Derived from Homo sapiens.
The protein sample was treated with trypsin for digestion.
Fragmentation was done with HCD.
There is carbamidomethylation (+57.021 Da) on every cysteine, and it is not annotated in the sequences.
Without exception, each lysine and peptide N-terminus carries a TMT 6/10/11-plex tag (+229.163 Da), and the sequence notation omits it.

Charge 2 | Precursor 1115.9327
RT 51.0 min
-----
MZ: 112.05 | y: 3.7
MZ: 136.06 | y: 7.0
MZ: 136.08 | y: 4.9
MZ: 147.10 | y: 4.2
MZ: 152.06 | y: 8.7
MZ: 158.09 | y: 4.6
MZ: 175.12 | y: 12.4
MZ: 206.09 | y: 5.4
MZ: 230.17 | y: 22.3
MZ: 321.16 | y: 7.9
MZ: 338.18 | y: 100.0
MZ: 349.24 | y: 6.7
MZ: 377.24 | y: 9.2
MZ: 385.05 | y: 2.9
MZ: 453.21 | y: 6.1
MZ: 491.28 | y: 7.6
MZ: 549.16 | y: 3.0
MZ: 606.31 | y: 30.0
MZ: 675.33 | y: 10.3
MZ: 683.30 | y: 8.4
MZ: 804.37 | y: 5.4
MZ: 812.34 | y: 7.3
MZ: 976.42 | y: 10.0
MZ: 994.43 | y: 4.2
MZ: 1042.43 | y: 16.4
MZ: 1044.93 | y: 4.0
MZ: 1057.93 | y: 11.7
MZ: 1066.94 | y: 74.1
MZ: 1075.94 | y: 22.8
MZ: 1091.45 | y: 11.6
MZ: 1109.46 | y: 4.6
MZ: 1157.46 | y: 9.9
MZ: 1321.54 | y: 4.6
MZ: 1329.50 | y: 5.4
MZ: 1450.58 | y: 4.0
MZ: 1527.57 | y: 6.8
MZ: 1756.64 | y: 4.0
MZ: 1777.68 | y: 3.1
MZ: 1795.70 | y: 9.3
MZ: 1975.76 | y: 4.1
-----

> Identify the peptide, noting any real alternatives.
- FNDS(ph)EGDDTEETEDYR, 99%

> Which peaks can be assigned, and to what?
immonium Y = 136.08, y1-NH3 = 158.09, y1 = 175.12, whole tag = 230.17, y2-NH3 = 321.16, y2 = 338.18, a1 = 349.24, b1 = 377.24, y3 = 453.21, b2 = 491.28, b3 = 606.31, b4-H3PO4 = 675.33, y5 = 683.30, b5-H3PO4 = 804.37, y6 = 812.34, b7-H3PO4 = 976.42, y8 = 1042.43, prec-H3PO4^2 = 1066.94, b8-H3PO4 = 1091.45, y9 = 1157.46, b10-H3PO4 = 1321.54, y11 = 1329.50, b11-H3PO4 = 1450.58, y13-H3PO4 = 1527.57, y15-H3PO4 = 1756.64, b14-H3PO4 = 1795.70

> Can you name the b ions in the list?
b1, b2 and b3.

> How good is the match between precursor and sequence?
That is an error of +3.7 ppm, since the calculated m/z is 1115.9286.

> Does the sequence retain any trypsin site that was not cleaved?
There are none.

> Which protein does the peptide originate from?
Bcl-2-associated transcription factor 1 (BCLAF1, Q9NYF8), residues 394 to 409.